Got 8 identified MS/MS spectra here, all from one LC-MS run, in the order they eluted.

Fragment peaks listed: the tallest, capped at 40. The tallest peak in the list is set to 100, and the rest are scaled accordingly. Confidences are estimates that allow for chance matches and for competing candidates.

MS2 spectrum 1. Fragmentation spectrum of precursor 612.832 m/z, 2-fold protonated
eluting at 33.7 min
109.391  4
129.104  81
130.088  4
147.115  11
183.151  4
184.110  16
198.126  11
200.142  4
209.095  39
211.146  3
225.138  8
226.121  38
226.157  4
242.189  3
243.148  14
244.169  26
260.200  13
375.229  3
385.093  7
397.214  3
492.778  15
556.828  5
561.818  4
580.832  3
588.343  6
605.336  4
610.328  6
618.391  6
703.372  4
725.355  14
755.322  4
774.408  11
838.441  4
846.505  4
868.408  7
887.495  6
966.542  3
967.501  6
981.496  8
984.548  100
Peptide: NM[Oxidation]EHVQIIPK (confidence 0.90)
Explained intensity: 29%
Order not fixed by the main ion series: N1-Q6
Assigned peaks:
y1: 147.115
y2: 244.169
b6: 755.322
b7: 868.408
b8: 981.496
y1-H2O: 129.104
y1-NH3: 130.088
y2-H2O: 226.157
precursor-CH4SO 2+: 580.832

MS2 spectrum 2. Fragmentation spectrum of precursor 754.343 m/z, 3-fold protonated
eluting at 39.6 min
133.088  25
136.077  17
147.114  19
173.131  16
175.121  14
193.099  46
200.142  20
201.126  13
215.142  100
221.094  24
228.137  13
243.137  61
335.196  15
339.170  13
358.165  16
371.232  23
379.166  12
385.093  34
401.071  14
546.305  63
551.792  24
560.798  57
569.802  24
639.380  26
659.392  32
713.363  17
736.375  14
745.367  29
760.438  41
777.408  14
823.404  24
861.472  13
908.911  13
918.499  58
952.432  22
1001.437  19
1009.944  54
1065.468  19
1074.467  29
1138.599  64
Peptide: IEDSGYMSHDGFVSYTHTSK (confidence 0.90)
Explained intensity: 37%
Order not fixed by the main ion series: G5-V13, Y15-H17, T18-S19
Assigned peaks:
y1: 147.114
y3: 335.196
y6: 736.375
y7: 823.404
y16 2+: 908.911
y17 2+: 952.432
y18 2+: 1009.944
y19 2+: 1074.467
b2: 243.137
b3: 358.165
y18-NH3 2+: 1001.437
y19-H2O 2+: 1065.468
a2: 215.142
imm Y: 136.077

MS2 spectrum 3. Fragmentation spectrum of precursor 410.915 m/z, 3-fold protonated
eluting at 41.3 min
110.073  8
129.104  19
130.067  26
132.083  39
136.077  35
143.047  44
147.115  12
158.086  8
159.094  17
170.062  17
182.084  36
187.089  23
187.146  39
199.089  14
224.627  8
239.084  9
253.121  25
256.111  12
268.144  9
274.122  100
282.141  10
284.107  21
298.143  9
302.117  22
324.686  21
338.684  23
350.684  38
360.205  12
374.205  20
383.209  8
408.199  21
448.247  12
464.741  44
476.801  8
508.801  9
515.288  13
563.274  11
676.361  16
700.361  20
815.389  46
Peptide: TLM[Oxidation]LIKPDGVK (confidence 0.90)
Explained intensity: 10%
Order not fixed by the main ion series: T1-L2, M3-K6, P7-V10
Assigned peaks:
y1: 147.115
y5: 515.288
y9 2+: 508.801
y1-H2O: 129.104
a2: 187.146

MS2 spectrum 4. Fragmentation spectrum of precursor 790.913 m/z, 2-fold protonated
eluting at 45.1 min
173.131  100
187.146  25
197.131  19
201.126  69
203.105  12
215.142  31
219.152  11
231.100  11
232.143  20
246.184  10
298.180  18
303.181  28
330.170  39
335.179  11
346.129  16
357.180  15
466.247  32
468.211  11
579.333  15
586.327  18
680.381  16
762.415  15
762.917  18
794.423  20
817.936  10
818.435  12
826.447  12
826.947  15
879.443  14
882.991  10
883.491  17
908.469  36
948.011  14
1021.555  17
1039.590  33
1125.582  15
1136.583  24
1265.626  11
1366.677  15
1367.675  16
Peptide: ITTEDLNNTLYAGR (confidence 0.99)
Explained intensity: 42%
Order not fixed by the main ion series: I1-T2, G13-R14
Assigned peaks:
y2: 232.143
y3: 303.181
y4: 466.247
y5: 579.333
y6: 680.381
y7: 794.423
y8: 908.469
y9: 1021.555
y10: 1136.583
y11: 1265.626
y12: 1366.677
b2: 215.142
b2-H2O: 197.131
b3-H2O: 298.180
a2: 187.146
int. TED: 346.129
y12 13C: 1367.675

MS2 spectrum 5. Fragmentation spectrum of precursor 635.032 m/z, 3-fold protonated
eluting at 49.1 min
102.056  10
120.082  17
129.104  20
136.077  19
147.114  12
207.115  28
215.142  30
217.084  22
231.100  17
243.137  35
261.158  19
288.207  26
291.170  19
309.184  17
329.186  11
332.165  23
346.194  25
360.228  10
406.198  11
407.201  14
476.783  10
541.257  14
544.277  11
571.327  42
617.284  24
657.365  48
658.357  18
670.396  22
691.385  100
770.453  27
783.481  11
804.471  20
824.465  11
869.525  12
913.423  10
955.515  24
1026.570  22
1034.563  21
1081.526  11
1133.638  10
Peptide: TGKEQIIVTELPYAVNK (confidence 0.99)
Explained intensity: 50%
Order not fixed by the main ion series: T1-Q5, T9-E10, P12-A14
Assigned peaks:
y1: 147.114
y2: 261.158
y3: 360.228
y6: 691.385
y6 2+: 346.194
y7: 804.471
y9: 1034.563
y10: 1133.638
b5: 544.277
b6: 657.365
b6 2+: 329.186
b7: 770.453
b8: 869.525
y1-H2O: 129.104
b9-H2O 2+: 476.783
int. TE: 231.100
int. PYA: 332.165
imm E: 102.056
imm Y: 136.077
Likely co-fragmented peptide: LEAGDIVPADIR (2+), giving b2 243.137, y2 288.207, y5 571.327, y6 670.396, y7 783.481, y10 1026.570

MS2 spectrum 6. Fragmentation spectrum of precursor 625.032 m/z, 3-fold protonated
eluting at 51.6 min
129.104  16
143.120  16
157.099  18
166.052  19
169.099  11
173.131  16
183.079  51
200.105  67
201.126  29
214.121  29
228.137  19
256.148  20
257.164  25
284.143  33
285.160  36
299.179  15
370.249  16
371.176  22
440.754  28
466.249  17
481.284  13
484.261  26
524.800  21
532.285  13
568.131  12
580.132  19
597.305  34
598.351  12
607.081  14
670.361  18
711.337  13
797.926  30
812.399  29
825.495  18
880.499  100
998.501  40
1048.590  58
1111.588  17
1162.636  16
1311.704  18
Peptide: VGGAITVLNPAPITHDLGK (confidence 0.90)
Explained intensity: 39%
Order not fixed by the main ion series: V1-G2, I5-L8, P10-A11, P12-I13, T14-K19
Assigned peaks:
y6: 670.361
y8: 880.499
y8 2+: 440.754
y10: 1048.590
y10 2+: 524.800
y11: 1162.636
b2: 157.099
b3: 214.121
b4: 285.160
b9: 825.495
b6-H2O: 481.284
a2: 129.104
a4: 257.164

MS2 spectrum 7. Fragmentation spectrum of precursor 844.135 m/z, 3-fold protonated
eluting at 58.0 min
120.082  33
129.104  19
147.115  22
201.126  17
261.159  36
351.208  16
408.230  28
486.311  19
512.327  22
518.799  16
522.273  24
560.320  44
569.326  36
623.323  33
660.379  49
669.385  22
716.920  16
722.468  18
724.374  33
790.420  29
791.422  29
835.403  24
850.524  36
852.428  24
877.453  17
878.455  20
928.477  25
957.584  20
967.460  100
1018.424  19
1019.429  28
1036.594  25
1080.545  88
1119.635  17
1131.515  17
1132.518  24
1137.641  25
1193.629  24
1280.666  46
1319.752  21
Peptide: IERLPLQGETISIIDQTTNFGGK (confidence 0.99)
Explained intensity: 77%
Order not fixed by the main ion series: I1-L4, P5-L6, G8-E9
Assigned peaks:
y1: 147.115
y3: 261.159
y4: 408.230
y5: 522.273
y6: 623.323
y7: 724.374
y8: 852.428
y9: 967.460
y10: 1080.545
y11: 1193.629
y12: 1280.666
b4: 512.327
b6: 722.468
b7: 850.524
b9: 1036.594
b9 2+: 518.799
b10: 1137.641
b10 2+: 569.326
b12 2+: 669.385
y1-H2O: 129.104
y8-NH3: 835.403
b10-H2O: 1119.635
b10-H2O 2+: 560.320
b12-H2O: 1319.752
b12-H2O 2+: 660.379
b13-H2O 2+: 716.920
int. IS: 201.126
imm F: 120.082

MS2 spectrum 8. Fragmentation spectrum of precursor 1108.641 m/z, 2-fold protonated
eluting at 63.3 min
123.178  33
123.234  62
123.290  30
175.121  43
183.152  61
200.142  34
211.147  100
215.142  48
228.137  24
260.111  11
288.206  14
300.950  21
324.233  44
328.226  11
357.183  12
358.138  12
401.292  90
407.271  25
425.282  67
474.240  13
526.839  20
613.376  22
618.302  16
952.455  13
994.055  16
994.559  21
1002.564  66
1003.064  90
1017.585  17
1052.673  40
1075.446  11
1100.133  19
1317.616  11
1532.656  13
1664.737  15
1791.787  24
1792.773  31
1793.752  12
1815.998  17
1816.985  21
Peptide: VLPGGYVYLSDLLGRPDILR (confidence 0.90)
Explained intensity: 36%
Order not fixed by the main ion series: V1-L2, P3-D11, L12-R15, P16-D17
Assigned peaks:
y1: 175.121
y2: 288.206
y3: 401.292
y5: 613.376
y9: 1052.673
y18 2+: 1002.564
b17: 1815.998
y18-NH3 2+: 994.055
precursor-NH3 2+: 1100.133
int. PGGYV: 474.240
y18-NH3 2+ 13C: 994.559
y18 2+ 13C: 1003.064

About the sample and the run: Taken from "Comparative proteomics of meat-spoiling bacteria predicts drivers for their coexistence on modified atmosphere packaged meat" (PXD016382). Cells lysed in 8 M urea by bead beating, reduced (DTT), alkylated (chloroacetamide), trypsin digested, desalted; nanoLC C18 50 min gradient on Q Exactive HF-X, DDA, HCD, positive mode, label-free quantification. Sample conditions: material: bacterial cells; medium: meat simulation medium; time: exponential growth phase. The peptides result from digestion with trypsin. Instrument: Q Exactive HF-X (fragmentation by HCD).